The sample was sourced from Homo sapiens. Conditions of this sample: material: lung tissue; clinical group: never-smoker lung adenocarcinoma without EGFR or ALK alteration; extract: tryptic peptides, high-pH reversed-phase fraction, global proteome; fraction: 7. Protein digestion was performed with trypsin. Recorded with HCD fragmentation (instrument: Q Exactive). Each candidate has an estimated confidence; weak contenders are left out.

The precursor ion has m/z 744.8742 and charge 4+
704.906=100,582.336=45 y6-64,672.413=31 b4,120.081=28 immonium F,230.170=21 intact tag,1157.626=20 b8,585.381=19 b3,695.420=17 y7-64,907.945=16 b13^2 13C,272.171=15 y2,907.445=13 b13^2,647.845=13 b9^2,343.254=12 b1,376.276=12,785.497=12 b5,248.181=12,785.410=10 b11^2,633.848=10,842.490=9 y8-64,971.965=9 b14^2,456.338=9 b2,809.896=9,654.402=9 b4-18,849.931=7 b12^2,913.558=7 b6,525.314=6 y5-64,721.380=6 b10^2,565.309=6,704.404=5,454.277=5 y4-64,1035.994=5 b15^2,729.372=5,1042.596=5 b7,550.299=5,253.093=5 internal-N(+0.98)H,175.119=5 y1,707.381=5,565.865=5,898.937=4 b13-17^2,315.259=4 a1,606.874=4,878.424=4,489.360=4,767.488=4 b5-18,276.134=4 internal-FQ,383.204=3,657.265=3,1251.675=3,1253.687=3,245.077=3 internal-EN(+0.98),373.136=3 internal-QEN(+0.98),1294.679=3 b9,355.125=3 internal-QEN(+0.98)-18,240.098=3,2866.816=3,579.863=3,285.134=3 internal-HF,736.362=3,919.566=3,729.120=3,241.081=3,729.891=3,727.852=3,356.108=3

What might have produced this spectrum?
(+229.16)-LLESLQEN(+0.98)HFQEDEQFLGAVM(+15.99)PR
Probability correct: 90%
Also possible: none found

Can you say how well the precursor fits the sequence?
The error is +4.7 ppm, given a calculated m/z of 744.8707.

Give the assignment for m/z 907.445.
Identity of m/z 907.445: b13^2 - the first 13 residues (LLESLQENHFQED), charge 2+.

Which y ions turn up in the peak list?
y1 and y2.